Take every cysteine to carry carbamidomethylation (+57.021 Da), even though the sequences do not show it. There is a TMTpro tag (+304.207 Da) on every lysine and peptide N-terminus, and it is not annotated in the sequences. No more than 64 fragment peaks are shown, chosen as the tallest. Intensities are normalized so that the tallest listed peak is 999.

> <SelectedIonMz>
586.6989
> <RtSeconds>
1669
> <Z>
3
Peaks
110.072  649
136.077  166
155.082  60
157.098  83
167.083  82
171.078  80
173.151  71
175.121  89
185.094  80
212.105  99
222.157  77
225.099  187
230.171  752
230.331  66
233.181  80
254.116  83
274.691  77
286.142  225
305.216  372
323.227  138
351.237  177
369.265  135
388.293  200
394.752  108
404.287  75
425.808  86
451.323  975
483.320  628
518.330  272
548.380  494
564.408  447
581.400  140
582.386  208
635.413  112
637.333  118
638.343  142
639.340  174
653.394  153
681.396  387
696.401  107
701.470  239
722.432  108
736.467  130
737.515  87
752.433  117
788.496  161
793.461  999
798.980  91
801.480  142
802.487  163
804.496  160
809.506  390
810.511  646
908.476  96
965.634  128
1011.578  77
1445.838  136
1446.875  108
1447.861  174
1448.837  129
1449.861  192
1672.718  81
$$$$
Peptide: KIDPNMK [95%]
PTMs: only the fixed ones; Formula: C60[13C]21H139N13[15N]6O20S; Explained intensity: 27%; Cleavages seen: 5 of 6; From protein: Cytoplasmic dynein 1 light intermediate chain 1 (Dync1li1, Q8R1Q8); Position in protein: 429-435; Neutral mass: 1757.075 Da
Ion assignments: 793.461 y4, 451.323 y1, 483.320 b3^2, 305.216 tag ion, 369.265 b1^2, 965.634 b3, 696.401 y3, 908.476 y5, 737.515 b1, 425.808 b2^2

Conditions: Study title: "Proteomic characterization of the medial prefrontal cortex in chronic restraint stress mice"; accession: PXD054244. The material is from Mus musculus. Experimental condition: material: medial prefrontal cortex. Proteins were subjected to digestion with trypsin. Instrument for these spectra: Orbitrap Fusion Lumos.